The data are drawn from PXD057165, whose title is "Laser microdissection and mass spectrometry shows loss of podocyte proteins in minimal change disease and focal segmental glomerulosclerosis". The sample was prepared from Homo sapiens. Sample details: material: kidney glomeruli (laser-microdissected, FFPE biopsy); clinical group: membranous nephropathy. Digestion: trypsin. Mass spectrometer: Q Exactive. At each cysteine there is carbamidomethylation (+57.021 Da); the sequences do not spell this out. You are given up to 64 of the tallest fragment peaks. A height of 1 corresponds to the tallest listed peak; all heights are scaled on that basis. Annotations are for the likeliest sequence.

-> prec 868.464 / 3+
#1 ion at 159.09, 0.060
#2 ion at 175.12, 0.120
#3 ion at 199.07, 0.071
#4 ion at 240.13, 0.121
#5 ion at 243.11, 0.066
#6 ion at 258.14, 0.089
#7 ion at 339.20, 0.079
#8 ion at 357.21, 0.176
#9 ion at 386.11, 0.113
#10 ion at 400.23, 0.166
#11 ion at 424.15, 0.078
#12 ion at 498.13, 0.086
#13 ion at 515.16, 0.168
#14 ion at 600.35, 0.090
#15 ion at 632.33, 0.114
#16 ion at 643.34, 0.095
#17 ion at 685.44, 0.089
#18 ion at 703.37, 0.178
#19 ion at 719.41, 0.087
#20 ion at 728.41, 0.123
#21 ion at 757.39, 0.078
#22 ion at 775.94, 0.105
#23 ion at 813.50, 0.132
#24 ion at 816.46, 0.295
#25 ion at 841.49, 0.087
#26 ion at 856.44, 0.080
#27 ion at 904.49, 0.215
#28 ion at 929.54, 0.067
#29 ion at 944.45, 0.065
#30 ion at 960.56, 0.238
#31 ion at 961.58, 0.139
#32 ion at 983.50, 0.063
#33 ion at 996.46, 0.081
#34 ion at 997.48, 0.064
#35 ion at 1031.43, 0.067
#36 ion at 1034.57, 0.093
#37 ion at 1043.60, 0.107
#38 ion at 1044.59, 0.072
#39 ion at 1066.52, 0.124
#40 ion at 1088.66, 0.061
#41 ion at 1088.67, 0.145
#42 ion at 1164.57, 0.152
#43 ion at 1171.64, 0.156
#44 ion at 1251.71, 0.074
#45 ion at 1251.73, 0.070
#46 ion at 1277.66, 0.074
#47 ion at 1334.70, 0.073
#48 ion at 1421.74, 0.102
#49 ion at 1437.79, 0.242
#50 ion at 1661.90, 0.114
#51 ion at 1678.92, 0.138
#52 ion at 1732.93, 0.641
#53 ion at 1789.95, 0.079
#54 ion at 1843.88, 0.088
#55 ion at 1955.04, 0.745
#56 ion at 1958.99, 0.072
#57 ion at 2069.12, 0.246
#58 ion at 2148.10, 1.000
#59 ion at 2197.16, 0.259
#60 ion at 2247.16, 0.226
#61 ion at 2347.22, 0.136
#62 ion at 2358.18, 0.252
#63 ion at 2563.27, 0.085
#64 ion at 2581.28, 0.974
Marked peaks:
y(1) +R: 175.12
y(3) +PQ: 400.23
y(5) +SI: 600.35
y(6) +Q: 728.41
y(7) +L: 841.49
y(18): 2148.10
y(19) +V: 2247.16
b(3) +ASV: 258.14
b(4) +V: 357.21
b(3)-H2O: 240.13
b(4)-H2O: 339.20
Best candidate: ASVVVPE[Methyl]EK[Methyl]MSDVYSILQSIPQR
Estimated confidence: 0.10
Close rivals: ASVVVPEE[Methyl]K[Methyl]MSDVYSILQSIPQR (confidence 0.10); ASVVVPEEK[Methyl]MSD[Methyl]VYSILQSIPQR (confidence 0.10)